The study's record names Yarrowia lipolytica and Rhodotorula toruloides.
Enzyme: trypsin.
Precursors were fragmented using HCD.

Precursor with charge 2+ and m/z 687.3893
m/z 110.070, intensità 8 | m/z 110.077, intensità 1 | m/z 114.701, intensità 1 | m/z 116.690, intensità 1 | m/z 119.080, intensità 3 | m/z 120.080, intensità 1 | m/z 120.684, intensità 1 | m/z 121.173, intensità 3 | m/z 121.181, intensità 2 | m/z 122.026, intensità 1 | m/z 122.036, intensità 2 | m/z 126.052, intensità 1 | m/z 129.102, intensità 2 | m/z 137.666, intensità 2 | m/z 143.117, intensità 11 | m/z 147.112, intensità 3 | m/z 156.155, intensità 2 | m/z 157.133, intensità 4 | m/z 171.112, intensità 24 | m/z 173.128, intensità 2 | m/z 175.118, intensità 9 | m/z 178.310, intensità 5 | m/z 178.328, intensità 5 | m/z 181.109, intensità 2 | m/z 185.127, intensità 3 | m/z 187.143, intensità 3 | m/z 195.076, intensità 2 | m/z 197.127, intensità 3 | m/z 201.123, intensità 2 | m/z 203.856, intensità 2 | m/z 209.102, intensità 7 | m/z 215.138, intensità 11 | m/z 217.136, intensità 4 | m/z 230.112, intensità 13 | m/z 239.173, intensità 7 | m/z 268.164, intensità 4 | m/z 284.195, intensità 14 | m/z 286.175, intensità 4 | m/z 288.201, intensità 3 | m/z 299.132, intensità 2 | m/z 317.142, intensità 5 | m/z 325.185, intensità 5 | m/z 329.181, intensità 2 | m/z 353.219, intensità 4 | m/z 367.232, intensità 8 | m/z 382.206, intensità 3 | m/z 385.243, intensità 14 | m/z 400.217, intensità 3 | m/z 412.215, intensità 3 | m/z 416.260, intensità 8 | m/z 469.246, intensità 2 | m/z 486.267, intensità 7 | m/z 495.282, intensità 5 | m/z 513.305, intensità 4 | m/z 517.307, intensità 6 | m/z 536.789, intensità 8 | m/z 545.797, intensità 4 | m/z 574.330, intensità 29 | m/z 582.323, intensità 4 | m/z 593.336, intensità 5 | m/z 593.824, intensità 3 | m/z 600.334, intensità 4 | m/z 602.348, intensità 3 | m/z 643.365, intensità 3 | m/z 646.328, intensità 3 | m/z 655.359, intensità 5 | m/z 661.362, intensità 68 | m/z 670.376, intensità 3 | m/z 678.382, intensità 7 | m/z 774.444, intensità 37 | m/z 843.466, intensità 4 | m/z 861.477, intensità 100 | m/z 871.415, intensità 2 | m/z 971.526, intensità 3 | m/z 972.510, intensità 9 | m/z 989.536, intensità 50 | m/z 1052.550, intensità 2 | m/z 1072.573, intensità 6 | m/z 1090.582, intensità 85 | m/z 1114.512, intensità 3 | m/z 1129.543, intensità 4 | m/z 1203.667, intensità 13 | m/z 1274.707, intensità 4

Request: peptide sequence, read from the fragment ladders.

Converting the precursor at m/z 687.3893 (2+) to neutral mass gives 1372.764 Da.

For the y series, read from the C-terminus and start from water plus a proton (19.018):
y1 175.118: +156.100 = R
y2 288.201: +113.083 = L/I
y? 416.260: +128.059 = possibly Q, or A + G (order not shown)
y? 517.307: +101.047 = T
y? 574.330: +57.023 = G
y? 661.362: +87.032 = S
y? 774.444: +113.082 = L/I
y? 861.477: +87.033 = S
y? 989.536: +128.059 = Q
y? 1090.582: +101.046 = T
y? 1203.667: +113.085 = L/I
y? 1274.707: +71.040 = A
Subtracting the last y ion from MH+: 99.06 = V

b series read N-terminus first; origin at a proton (1.007):
b2 171.112: +170.105 = possibly A + V, or G + L/I (order not shown)
b3 284.195: +113.083 = L/I
b4 385.243: +101.048 = T
b5 513.305: +128.062 = Q
b6 600.334: +87.029 = S

Together the steps give VALTQSLSGT[128.059 Da]LR, with each open stretch written as its mass. L = Leu or Ile.

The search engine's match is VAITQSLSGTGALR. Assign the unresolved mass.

GA accounts for the 128.059 gap (calc. 128.059).
Total: 1372.767 Da calculated, 1372.764 Da from the precursor.

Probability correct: 0.99
What each peak is: 143.117 -> a2, 157.133 -> internal AI-CO, 171.112 -> b2, 173.128 -> internal SL-CO, 175.118 -> y1, 185.127 -> internal AI, 187.143 -> internal IT-CO, 197.127 -> internal IT-H2O, 201.123 -> internal SL, 215.138 -> internal IT, 230.112 -> internal TQ, 268.164 -> internal AIT-H2O, 284.195 -> b3, 286.175 -> internal AIT, 288.201 -> y2, 329.181 -> internal QSL, 367.232 -> b4-H2O, 385.243 -> b4, 416.260 -> y4, 486.267 -> y10-H2O^2+, 513.305 -> b5, 517.307 -> y5, 536.789 -> y11-H2O^2+, 545.797 -> y11^2+, 574.330 -> y6, 582.323 -> b6-H2O, 593.336 -> y12-H2O^2+, 593.824 -> y12-NH3^2+, 600.334 -> b6, 661.362 -> y7, 678.382 -> precursor-H2O^2+, 774.444 -> y8, 843.466 -> y9-H2O, 861.477 -> y9, 971.526 -> y10-H2O, 972.510 -> y10-NH3, 989.536 -> y10, 1072.573 -> y11-H2O, 1090.582 -> y11, 1203.667 -> y12, 1274.707 -> y13